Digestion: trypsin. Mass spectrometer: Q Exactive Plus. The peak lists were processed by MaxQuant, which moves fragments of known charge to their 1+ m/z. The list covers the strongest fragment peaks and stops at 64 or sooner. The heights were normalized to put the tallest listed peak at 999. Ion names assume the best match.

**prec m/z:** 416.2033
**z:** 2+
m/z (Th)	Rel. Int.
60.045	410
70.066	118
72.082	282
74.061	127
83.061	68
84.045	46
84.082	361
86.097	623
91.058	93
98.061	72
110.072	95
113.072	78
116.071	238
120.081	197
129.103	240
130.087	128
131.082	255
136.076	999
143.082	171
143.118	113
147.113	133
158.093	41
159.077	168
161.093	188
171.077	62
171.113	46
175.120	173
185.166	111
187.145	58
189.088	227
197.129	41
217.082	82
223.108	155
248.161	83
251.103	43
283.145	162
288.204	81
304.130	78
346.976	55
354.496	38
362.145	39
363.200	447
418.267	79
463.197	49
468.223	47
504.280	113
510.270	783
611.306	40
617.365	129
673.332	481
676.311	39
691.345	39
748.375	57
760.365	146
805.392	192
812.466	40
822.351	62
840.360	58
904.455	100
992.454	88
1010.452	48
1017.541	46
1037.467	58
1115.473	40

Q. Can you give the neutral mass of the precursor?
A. Evaluating 2 × (m/z − 1.00728) gives 830.392 Da.

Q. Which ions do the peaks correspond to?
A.
  60.045 S immonium
  74.061 T immonium
  120.081 F immonium
  131.082 a2
  136.076 Y immonium
  158.093 y1-NH3
  159.077 b2
  175.120 y1
  304.130 b3-H2O
  363.200 y3
  510.270 y4
  673.332 y5
  760.365 y6

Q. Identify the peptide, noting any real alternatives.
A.
1) ASYFSTR, probable
2) ASYYATR, outside chance
More than one sequence is compatible with the scan.

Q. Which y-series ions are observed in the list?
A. y1, y3, y4, y5 and y6.

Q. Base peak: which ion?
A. The ion Y immonium gives the peak at m/z 136.076; it corresponds to the immonium ion of tyrosine.